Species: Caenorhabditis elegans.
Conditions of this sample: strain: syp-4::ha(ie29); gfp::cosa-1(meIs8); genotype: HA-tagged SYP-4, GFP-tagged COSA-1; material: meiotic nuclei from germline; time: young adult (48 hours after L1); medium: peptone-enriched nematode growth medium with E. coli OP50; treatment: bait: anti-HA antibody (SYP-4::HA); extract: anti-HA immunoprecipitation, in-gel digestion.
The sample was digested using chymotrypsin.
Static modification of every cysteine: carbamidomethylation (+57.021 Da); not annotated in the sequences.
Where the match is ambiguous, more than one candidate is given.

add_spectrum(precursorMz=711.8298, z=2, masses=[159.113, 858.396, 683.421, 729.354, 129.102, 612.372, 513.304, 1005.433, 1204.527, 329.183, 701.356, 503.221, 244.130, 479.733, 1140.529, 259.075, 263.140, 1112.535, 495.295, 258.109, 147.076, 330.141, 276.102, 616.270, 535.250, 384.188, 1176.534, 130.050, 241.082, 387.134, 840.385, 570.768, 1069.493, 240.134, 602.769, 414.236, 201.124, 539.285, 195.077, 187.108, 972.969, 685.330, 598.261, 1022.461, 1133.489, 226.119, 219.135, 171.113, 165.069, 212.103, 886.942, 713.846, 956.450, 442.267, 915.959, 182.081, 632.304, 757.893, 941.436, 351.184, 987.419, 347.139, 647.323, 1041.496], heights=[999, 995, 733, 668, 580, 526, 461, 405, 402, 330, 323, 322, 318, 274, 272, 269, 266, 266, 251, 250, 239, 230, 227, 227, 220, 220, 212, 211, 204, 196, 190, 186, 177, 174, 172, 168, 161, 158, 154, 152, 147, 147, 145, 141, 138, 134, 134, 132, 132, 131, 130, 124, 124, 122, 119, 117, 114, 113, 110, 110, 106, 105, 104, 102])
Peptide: EDRNTIEM(ox)QAVT (confident)
Calculated mass: 1421.6457 Da | Mass error: -0.4 ppm | Intensity explained: 35% | Backbone bonds with an ion: 6 of 11 | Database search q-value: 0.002 | Protein match: Nucleolar GTP-binding protein 1 (nog-1, O44411) | Organism: Caenorhabditis elegans
What each peak is: 219.135 y2+ | 616.270 b5+ | 729.354 b6+ | 858.396 b7+ | 1005.433 b8+ | 503.221 b8++ | 1133.489 b9+ | 1204.527 b10+ | 602.769 b10++ | 201.124 y2-H2O+ | 598.261 b5-H2O+ | 840.385 b7-H2O+ | 941.436 b8-CH4SO+ | 987.419 b8-H2O+ | 1069.493 b9-CH4SO+ | 1140.529 b10-CH4SO+ | 701.356 a6+ | 1176.534 a10+ | 329.183 internal NTI | 347.139 internal M(ox)QA